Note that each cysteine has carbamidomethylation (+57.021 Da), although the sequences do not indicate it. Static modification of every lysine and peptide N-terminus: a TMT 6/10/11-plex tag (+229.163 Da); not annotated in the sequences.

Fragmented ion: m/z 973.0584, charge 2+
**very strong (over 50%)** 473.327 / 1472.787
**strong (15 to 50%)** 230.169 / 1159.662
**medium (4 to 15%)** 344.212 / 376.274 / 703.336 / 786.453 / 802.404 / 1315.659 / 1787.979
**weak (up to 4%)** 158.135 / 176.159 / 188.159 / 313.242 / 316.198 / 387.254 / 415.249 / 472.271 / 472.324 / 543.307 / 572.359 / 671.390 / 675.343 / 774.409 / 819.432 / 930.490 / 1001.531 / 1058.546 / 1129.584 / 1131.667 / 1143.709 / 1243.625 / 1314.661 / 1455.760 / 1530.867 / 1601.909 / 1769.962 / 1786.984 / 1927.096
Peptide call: NAGACVKPTDPK, very strong
Modified residues: only the fixed ones
Calculated monoisotopic mass: 1944.1071 Da
Intensity explained: 84%
Bonds covered: 9 of 11
Protein match: Kazal-like domain-containing protein (NEMVEDRAFT_v1g215469, A7SPL6)
Protein's organism: Nematostella vectensis
Precursor neutral mass: 1944.102 Da
Order taken from the database: P8-D10
Fragment ions: 230.169: tag ion | 344.212: b1 | 376.274: y1 | 387.254: a2 | 415.249: b2 | 472.271: b3 | 473.327: y2 | 543.307: b4 | 572.359: y6^2+ | 671.390: y4-H2O | 675.343: a5 | 703.336: b5 | 774.409: a6 | 786.453: y5 | 802.404: b6 | 1131.667: a7 | 1143.709: y6 | 1159.662: b7 | 1455.760: b10-NH3 | 1472.787: b10 | 1530.867: y10 | 1601.909: y11

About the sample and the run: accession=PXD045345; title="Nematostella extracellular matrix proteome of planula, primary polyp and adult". Source species: Nematostella vectensis. Protein cleavage by trypsin. Run on Q Exactive.